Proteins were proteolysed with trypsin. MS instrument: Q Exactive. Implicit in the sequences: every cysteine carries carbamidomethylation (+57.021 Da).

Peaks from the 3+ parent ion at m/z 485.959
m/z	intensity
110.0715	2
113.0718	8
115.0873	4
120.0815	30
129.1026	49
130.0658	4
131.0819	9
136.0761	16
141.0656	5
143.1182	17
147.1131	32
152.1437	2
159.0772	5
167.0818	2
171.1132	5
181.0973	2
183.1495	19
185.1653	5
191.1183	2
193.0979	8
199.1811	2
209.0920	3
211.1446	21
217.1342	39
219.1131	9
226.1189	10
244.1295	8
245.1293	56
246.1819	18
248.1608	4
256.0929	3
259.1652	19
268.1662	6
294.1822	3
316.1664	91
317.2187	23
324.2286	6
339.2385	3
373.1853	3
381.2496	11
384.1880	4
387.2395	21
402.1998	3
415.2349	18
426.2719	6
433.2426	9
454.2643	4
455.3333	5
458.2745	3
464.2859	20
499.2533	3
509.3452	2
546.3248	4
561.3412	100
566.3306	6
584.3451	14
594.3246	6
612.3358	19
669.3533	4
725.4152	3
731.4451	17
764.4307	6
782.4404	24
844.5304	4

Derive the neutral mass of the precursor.
1454.855 Da, from (m/z − 1.00728) × 3.

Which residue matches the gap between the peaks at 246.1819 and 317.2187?
Between the peaks lies a gap of 71.0368, matching alanine (A), for which the residue mass is 71.0371.

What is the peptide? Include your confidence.
GTDKPLLGLPFAVK
P(correct): 99%

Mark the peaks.
y1 = 147.11, y2 = 246.18, y3 = 317.22, y4 = 464.29, y5 = 561.34, y7 = 731.45, y8 = 844.53, b2 = 159.08, b4 = 402.20, b5 = 499.25, b6 = 612.34, b7 = 725.42, b8 = 782.44, y1-H2O = 129.10, b2-H2O = 141.07, b3-H2O = 256.09, b4-H2O = 384.19, b6-H2O = 594.32, b8-H2O = 764.43, a2 = 131.08, a6 = 584.35, internal GLP = 268.17, internal PFA = 316.17, internal PLL = 324.23, internal KPL = 339.24, internal PLLG = 381.25, internal GLPF = 415.23, internal DKPL = 454.26, immonium F = 120.08

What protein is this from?
Glutamyl-tRNA(Gln) amidotransferase subunit A (gatA, A0AA87TEE6, Treponema medium), residues 70 to 83.

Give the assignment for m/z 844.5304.
The ion at m/z 844.5304 is y8, corresponding to the last 8 residues (LGLPFAVK), charge 1+.

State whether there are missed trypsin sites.
Zero missed sites.

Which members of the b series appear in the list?
b2, b4, b5, b6, b7 and b8.